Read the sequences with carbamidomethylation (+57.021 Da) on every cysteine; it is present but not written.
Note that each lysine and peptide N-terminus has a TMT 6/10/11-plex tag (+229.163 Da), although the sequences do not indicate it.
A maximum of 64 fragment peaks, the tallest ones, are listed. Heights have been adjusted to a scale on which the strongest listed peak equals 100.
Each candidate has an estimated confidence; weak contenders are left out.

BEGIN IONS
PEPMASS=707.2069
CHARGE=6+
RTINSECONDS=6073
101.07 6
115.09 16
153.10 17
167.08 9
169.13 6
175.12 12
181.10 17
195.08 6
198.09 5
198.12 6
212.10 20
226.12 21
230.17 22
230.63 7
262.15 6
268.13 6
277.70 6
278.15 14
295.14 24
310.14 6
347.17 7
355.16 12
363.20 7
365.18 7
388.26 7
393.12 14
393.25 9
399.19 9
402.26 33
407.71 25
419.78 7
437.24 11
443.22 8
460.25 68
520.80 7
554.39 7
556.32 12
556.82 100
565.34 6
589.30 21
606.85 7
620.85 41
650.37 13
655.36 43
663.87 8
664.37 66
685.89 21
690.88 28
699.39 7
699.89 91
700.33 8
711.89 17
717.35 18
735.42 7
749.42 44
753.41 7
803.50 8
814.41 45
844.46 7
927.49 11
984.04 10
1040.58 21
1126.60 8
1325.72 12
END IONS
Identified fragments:
* 175.12 = y1 +R
* 262.15 = y2 +S
* 363.20 = y3 +T
* 460.25 = y4 +P
* 230.63 = y4++
* 589.30 = y5 +E
* 717.35 = y6 +Q
* 814.41 = y7 +P
* 407.71 = y7++
* 927.49 = y8 +L
* 984.04 = y15++
* 1126.60 = y18++ +PST
* 803.50 = b3 +EKS
* 402.26 = b3++
* 556.82 = b6++ +PPD
* 620.85 = b7++ +Q
* 664.37 = b8++ +S
* 699.89 = b9++ +A
* 749.42 = b10++ +V
* 443.22 = y4-NH3
* 700.33 = y6-NH3
* 399.19 = y7-NH3++
* 393.25 = b3-H2O++
* 655.36 = b8-H2O++
* 690.88 = precursor-H3PO4^6
* 198.12 = int PQ-CO
* 212.10 = int PN
* 226.12 = int PQ
* 310.14 = int PPD
* 355.16 = int PQE
* 393.12 = int PNT(ph)
* 554.39 = int PVK
* 101.07 = immonium Q
* 230.17 = tag ion
ID: EKSPPDQSAVPNT(ph)PPSTPVKLEEDLPQEPTSR
Confidence: moderate, 80%
Lower-ranked matches: EKSPPDQSAVPNTPPST(ph)PVKLEEDLPQEPTSR (very low, 10%)

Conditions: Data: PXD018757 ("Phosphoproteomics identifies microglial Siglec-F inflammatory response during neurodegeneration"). Sample source (organism): Mus musculus. The sample: method: TMT labelled, phosphopeptide enrichment, LC-MS/MS. For digestion, trypsin was used. Fragmentation was carried out by HCD.